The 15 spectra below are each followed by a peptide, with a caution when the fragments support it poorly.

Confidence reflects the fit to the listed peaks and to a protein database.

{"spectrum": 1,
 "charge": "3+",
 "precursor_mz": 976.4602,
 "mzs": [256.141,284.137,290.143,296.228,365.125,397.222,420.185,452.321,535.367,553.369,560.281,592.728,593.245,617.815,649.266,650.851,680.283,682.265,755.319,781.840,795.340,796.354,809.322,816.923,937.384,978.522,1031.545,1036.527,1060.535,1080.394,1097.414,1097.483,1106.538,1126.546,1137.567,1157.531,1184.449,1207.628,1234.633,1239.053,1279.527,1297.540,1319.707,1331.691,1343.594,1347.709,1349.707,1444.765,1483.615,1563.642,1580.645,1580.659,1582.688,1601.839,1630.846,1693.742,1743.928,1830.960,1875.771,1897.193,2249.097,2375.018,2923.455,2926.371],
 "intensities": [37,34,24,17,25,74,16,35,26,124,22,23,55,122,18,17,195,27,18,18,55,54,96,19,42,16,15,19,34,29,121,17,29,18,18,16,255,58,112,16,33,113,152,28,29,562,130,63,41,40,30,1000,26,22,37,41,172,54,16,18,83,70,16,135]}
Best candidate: KLPITPGYC[Carbamidomethyl]GFIPWLSC[Carbamidomethyl]QESSSEDR 0.99
PTMs: carbamidomethylation on C9 and carbamidomethylation on C17
Explained intensity: 79%
Annotated peaks: 290.143: y2 | 593.245: y5 | 680.283: y6 | 809.322: y7 | 937.384: y8 | 1097.414: y9 | 1184.449: y10 | 592.728: y10(2+) | 1297.540: y11 | 649.266: y11(2+) | 1483.615: y12 | 1580.659: y13 | 1693.742: y14 | 2375.018: y20 | 1343.594: y23(2+) | 452.321: b4 | 553.369: b5 | 1234.633: b11 | 617.815: b11(2+) | 1347.709: b12 | 1444.765: b13 | 1630.846: b14 | 1743.928: b15 | 1830.960: b16 | 1080.394: y9-NH3 | 1279.527: y11-H2O | 1563.642: y13-NH3 | 781.840: y13-H2O(2+) | 535.367: b5-H2O | 1319.707: a12 | 284.137: PW internal | 365.125: C[Carbamidomethyl]GF internal | 397.222: IPW internal | 682.265: PGYC[Carbamidomethyl]GF internal

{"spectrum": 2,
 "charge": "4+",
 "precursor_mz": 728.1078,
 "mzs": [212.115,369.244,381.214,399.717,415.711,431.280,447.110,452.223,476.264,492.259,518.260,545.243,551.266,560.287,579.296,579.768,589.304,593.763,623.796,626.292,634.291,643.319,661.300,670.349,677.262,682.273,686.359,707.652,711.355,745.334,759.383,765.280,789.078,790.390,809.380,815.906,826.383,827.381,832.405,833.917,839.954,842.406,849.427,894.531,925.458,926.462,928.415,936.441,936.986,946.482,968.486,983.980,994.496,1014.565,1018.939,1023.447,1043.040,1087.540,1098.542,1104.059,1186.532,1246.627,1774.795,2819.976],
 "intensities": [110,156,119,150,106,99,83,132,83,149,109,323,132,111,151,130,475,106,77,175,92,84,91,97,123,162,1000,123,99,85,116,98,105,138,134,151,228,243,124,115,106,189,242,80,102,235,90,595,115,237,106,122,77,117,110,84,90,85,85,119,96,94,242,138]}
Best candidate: FHPYPPSVLPDYHLHYPYPPPYGR 0.90
PTMs: none
Explained intensity: 47%
Annotated peaks: 492.259: y4 | 589.304: y5 | 686.359: y6 | 849.427: y7 | 946.482: y8 | 623.796: y10(2+) | 1774.795: y14 | 936.441: y15(2+) | 789.078: y20(3+) | 545.243: b4 | 826.383: b7 | 925.458: b8 | 832.405: b14(2+) | 983.980: y16-H2O(2+) | 381.214: PPSV internal | 551.266: YHLH internal | 626.292: PDYHL internal | 827.381: b7 isotope

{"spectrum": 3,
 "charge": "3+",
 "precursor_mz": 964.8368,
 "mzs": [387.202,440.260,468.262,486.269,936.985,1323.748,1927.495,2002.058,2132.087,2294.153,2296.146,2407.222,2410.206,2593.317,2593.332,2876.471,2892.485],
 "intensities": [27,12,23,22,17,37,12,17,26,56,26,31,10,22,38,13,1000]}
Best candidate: IWSVIYEENC[Carbamidomethyl]FKPQTIQRPLASGR 0.90
PTMs: carbamidomethylation on C10
Explained intensity: 90%
Annotated peaks: 1323.748: y12 | 936.985: y16(2+) | 2002.058: y17 | 2294.153: y19 | 2407.222: y20 | 2593.317: y22 | 387.202: b3 | 486.269: b4 | 468.262: b4-H2O | 2892.485: precursor

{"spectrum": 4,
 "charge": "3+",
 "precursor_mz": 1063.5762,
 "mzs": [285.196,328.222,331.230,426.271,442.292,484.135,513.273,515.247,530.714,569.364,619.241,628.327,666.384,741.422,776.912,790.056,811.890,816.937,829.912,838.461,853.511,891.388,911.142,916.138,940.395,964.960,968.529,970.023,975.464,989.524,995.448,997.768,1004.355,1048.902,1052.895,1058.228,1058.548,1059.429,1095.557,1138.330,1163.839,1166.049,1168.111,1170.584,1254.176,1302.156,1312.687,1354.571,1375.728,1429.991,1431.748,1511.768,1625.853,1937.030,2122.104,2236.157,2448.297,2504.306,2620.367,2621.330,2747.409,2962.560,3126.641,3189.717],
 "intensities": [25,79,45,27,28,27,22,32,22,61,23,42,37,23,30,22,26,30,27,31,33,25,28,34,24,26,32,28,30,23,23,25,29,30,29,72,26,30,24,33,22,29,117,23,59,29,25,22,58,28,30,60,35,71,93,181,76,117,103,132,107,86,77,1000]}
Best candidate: LLTLQDGLVNADPTILFHTC[Carbamidomethyl]HSIAQVIAK 0.90
PTMs: carbamidomethylation on C20
Explained intensity: 27%
Annotated peaks: 331.230: y3 | 1511.768: y13 | 968.529: y17(2+) | 2122.104: y19 | 2236.157: y20 | 1168.111: y21(2+) | 2448.297: y22 | 2620.367: y24 | 2962.560: y27 | 328.222: b3 | 569.364: b5 | 741.422: b7 | 1302.156: y24-NH3(2+) | 666.384: b6-H2O

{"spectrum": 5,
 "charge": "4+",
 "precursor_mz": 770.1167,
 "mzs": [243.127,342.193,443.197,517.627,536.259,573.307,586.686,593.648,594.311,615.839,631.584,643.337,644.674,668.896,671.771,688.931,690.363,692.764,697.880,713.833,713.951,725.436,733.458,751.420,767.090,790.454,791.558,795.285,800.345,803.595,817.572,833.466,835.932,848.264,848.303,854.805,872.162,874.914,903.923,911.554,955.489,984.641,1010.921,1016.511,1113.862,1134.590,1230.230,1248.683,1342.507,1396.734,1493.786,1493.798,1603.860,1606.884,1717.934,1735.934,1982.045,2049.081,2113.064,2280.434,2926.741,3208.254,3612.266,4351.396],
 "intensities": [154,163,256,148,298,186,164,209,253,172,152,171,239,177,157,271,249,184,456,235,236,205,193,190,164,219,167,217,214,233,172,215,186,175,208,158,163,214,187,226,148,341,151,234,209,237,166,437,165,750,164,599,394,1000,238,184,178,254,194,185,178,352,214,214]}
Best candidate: GGGYESEDAYQNAELVFLDIHNIHVMR 0.90
PTMs: none
Explained intensity: 25%
Annotated peaks: 1134.590: y9 | 697.880: y11(2+) | 1493.798: y12 | 1606.884: y13 | 1735.934: y14 | 2049.081: y17 | 795.285: b8 | 1342.507: b13 | 1717.934: y14-H2O | 1016.511: y17-NH3(2+) | 848.303: b9-H2O

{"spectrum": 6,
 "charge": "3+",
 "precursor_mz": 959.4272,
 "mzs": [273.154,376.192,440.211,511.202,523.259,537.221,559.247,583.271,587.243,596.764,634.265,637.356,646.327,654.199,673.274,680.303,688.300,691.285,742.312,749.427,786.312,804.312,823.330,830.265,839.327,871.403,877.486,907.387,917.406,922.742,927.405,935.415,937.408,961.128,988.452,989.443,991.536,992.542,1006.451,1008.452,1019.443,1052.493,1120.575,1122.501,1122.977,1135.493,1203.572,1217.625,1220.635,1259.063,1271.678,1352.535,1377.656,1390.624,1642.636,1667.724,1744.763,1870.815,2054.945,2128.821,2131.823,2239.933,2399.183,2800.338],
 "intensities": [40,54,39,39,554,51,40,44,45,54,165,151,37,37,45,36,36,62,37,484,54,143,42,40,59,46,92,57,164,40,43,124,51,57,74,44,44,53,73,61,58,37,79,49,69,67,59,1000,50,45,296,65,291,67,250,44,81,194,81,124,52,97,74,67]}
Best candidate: TQDSTTGMLAEGC[Carbamidomethyl]FC[Carbamidomethyl]PENQLLFNSR 0.99
PTMs: carbamidomethylation on C13 and carbamidomethylation on C15
Explained intensity: 65%
Annotated peaks: 376.192: y3 | 523.259: y4 | 749.427: y6 | 877.486: y7 | 991.536: y8 | 1120.575: y9 | 1217.625: y10 | 1377.656: y11 | 871.403: y14(2+) | 1870.815: y15 | 2054.945: y17 | 634.265: b6 | 691.285: b7 | 935.415: b9 | 1006.451: b10 | 1135.493: b11 | 1352.535: b13 | 1667.724: y13-NH3 | 927.405: y15-NH3(2+) | 1019.443: y17-NH3(2+) | 673.274: b7-H2O | 804.312: b8-H2O | 917.406: b9-H2O | 988.452: b10-H2O | 1642.636: b15-NH3 | 992.542: y8 isotope

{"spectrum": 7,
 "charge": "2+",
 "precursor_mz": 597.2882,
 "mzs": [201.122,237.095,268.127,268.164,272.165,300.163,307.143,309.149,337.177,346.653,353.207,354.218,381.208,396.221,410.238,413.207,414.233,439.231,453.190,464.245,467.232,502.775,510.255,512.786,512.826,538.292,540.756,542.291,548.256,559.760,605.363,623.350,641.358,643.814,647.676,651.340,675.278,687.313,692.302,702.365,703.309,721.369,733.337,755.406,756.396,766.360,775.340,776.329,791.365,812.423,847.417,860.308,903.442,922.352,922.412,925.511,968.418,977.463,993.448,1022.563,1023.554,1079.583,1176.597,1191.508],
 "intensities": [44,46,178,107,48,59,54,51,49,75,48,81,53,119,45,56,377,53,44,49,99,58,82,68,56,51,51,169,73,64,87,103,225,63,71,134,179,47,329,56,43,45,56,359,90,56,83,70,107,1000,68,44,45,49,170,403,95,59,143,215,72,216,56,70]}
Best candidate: SLAMVQQEC[Carbamidomethyl]K 0.99
PTMs: carbamidomethylation on C9
Explained intensity: 16%
Annotated peaks: 307.143: y2 | 692.302: y5 | 346.653: y5(2+) | 791.365: y6 | 922.412: y7 | 993.448: y8 | 201.122: b2 | 272.165: b3 | 675.278: y5-NH3 | 453.190: y7-NH3(2+)

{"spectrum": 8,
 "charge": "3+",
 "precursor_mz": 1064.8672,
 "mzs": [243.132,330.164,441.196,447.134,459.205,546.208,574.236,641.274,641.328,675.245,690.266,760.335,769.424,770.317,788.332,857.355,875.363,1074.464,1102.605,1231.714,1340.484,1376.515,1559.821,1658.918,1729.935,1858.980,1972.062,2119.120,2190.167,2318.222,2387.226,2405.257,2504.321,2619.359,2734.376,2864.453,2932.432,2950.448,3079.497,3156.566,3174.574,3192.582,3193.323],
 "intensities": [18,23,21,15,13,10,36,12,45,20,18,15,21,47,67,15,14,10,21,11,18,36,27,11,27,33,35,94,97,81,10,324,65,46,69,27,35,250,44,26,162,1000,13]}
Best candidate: LESEDDVSQAFLEAVAEEKPHVKPYFSK 0.99
PTMs: none
Explained intensity: 88%
Annotated peaks: 641.328: y5 | 769.424: y6 | 1102.605: y9 | 1559.821: y13 | 1729.935: y15 | 1858.980: y16 | 1972.062: y17 | 2119.120: y18 | 2190.167: y19 | 2318.222: y20 | 2405.257: y21 | 2504.321: y22 | 2619.359: y23 | 2734.376: y24 | 2950.448: y26 | 3079.497: y27 | 243.132: b2 | 330.164: b3 | 459.205: b4 | 574.236: b5 | 788.332: b7 | 875.363: b8 | 1074.464: b10 | 2387.226: y21-H2O | 2932.432: y26-H2O | 441.196: b4-H2O | 770.317: b7-H2O | 857.355: b8-H2O | 760.335: a7 | 3192.582: precursor | 447.134: SEDD internal

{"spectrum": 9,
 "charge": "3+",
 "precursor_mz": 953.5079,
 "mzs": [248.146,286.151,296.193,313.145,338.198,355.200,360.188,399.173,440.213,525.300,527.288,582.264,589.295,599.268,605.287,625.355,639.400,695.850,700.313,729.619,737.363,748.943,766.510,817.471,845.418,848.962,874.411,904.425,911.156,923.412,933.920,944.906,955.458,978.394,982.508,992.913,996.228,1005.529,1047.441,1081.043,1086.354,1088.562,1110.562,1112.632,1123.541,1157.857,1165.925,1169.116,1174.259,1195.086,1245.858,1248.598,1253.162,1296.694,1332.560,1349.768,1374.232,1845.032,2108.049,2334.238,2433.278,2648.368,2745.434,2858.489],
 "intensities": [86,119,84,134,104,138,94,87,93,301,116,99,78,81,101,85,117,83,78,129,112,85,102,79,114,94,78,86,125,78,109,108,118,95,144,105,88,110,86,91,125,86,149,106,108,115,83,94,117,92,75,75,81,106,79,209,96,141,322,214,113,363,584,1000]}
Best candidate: IPGSAVLIFDVHVIDFHNPSDPVEIK 0.90
PTMs: none
Explained intensity: 25%
Annotated peaks: 2108.049: y18 | 2334.238: y20 | 2433.278: y21 | 2648.368: y24 | 2745.434: y25 | 355.200: b4 | 525.300: b6 | 1112.632: b11 | 625.355: b12(2+)

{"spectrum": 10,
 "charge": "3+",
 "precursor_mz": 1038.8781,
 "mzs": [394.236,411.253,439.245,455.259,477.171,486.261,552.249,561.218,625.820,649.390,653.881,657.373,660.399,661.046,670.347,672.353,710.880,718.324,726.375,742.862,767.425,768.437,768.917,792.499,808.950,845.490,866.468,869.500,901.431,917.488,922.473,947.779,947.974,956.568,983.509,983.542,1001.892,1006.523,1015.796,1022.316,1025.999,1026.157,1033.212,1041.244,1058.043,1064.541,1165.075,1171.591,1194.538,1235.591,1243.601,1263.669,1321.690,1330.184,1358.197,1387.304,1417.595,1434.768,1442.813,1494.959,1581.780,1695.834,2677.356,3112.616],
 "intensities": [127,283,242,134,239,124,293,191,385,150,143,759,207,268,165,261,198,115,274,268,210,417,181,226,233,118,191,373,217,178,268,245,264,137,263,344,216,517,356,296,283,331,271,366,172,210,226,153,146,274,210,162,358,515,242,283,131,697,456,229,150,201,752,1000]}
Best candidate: LPDLPIGLVFHTMVTC[Carbamidomethyl]GGTVYSVGGSIAPR 0.60
Annotated peaks: 657.373: y7 | 1006.523: y10 | 1263.669: y13 | 1581.780: y16 | 649.390: b6 | 1434.768: b13 | 767.425: b14(2+) | 1330.184: b26(2+) | 947.974: y19-H2O(2+) | 808.950: b15-H2O(2+) | 917.488: b17-H2O(2+) | 1033.212: precursor-NH3(3+)

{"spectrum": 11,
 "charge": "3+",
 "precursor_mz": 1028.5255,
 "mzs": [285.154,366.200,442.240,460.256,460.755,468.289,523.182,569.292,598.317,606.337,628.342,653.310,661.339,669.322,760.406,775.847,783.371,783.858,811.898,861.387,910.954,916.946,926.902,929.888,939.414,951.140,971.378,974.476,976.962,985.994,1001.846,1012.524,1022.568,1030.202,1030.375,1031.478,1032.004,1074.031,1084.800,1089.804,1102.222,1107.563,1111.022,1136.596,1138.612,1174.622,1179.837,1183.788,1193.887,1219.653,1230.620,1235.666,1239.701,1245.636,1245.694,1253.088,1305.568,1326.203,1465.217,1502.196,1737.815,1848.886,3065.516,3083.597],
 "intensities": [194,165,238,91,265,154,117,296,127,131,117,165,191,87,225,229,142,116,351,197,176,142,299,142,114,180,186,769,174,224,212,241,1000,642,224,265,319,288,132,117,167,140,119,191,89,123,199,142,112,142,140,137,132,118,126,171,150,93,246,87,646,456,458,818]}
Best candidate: KGHFYVFDVLDQDGNIVNPSEIQAHLK 0.60
Annotated peaks: 468.289: y4 | 1022.568: y9 | 1136.596: y10 | 1235.666: y11 | 760.406: y14(2+) | 661.339: b11(2+) | 1848.886: b16 | 974.476: b17(2+) | 285.154: GNI internal

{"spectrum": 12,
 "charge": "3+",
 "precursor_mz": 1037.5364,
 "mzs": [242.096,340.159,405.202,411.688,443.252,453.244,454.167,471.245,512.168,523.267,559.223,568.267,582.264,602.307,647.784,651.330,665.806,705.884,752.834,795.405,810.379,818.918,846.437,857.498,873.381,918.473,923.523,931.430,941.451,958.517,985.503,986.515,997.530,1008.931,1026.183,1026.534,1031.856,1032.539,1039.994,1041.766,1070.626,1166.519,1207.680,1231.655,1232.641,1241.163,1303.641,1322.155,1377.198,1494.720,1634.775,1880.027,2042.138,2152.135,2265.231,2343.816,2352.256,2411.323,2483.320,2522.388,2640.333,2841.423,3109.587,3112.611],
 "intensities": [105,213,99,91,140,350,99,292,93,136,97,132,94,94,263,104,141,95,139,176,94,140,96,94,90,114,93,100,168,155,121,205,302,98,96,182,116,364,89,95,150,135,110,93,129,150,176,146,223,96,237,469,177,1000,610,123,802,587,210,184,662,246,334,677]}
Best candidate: GVNSLC[Carbamidomethyl]QSLSANPLTASTLTHLDLSGNALR 0.90
PTMs: carbamidomethylation on C6
Explained intensity: 40%
Annotated peaks: 958.517: y9 | 705.884: y13(2+) | 1880.027: y18 | 997.530: y19(2+) | 2152.135: y21 | 2265.231: y22 | 2352.256: y23 | 2640.333: y25 | 1377.198: y26(2+) | 985.503: y28(3+) | 1231.655: y24-H2O(2+) | 340.159: b4-H2O | 453.244: b5-H2O | 941.451: b9-H2O | 1031.856: precursor-NH3(3+)

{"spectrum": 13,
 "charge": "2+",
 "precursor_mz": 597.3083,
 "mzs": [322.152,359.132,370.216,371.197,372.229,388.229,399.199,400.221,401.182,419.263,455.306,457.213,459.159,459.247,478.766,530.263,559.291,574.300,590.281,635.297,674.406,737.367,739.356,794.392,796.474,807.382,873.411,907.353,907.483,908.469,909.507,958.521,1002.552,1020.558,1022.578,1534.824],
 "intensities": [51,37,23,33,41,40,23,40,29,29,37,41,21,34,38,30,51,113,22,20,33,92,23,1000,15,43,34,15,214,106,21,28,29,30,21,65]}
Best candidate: [Acetyl]-MLIPTHHFR 0.75
Annotated peaks: 459.247: y3 | 794.392: y6 | 907.483: y7 | 1020.558: y8 | 400.221: b3 | 1002.552: y8-H2O | 372.229: a3

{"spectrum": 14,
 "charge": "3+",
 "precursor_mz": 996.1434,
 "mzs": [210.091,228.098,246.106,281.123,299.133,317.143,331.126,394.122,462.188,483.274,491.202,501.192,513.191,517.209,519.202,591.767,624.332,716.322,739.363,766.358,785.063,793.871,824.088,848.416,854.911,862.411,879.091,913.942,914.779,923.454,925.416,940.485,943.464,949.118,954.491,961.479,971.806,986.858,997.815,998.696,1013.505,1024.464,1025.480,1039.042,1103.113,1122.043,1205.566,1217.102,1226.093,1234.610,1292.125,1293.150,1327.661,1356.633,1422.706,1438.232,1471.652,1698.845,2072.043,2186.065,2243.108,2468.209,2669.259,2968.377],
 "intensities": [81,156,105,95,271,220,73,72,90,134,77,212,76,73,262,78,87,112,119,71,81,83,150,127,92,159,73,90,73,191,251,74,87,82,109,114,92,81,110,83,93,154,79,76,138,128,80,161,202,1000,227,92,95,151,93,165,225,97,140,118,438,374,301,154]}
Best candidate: GSTASDPQGDLLFLLDSSASVSHYEFSR 0.90
PTMs: none
Explained intensity: 48%
Annotated peaks: 925.416: y7 | 1356.633: y12 | 1471.652: y13 | 2186.065: y19 | 2243.108: y20 | 1122.043: y20(2+) | 2468.209: y22 | 1234.610: y22(2+) | 1292.125: y23(2+) | 246.106: b3 | 317.143: b4 | 519.202: b6 | 913.942: y16-H2O(2+) | 1226.093: y22-NH3(2+) | 228.098: b3-H2O | 299.133: b4-H2O | 501.192: b6-H2O | 624.332: PQGDLL internal

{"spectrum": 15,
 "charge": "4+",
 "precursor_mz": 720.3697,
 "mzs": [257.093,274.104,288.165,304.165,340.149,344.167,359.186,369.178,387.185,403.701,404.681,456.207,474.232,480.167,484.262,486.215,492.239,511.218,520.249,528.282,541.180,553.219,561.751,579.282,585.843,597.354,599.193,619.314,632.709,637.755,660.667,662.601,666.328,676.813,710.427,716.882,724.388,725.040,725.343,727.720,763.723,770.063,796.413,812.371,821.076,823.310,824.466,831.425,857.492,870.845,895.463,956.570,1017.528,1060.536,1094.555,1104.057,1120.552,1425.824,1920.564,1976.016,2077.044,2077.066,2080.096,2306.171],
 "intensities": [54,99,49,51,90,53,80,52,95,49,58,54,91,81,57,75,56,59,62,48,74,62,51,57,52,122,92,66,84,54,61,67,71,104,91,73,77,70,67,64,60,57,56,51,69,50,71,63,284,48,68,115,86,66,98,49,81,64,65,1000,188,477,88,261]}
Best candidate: GSEISVTQTPAC[Carbamidomethyl]SHGPVDVVFLLHATR 0.90
PTMs: carbamidomethylation on C12
Explained intensity: 50%
Annotated peaks: 484.262: y4 | 597.354: y5 | 710.427: y6 | 857.492: y7 | 956.570: y8 | 585.843: y10(2+) | 824.466: y15(2+) | 1976.016: y18 | 2077.066: y19 | 2306.171: y21 | 831.425: y23(3+) | 274.104: b3 | 387.185: b4 | 895.463: y16-H2O(2+) | 1094.555: y20-NH3(2+) | 369.178: b4-H2O | 456.207: b5-H2O | 553.219: PAC[Carbamidomethyl]SH internal

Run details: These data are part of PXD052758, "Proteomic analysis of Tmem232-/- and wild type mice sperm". Species sampled: Mus musculus. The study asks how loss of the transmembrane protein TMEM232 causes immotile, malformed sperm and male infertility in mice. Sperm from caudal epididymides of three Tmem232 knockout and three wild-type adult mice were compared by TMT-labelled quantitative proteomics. The proteins had been digested by trypsin. Source instrument: timsTOF Pro. These are deconvoluted peaks, so an ion of higher charge, the precursor included, can appear at its 1+ m/z.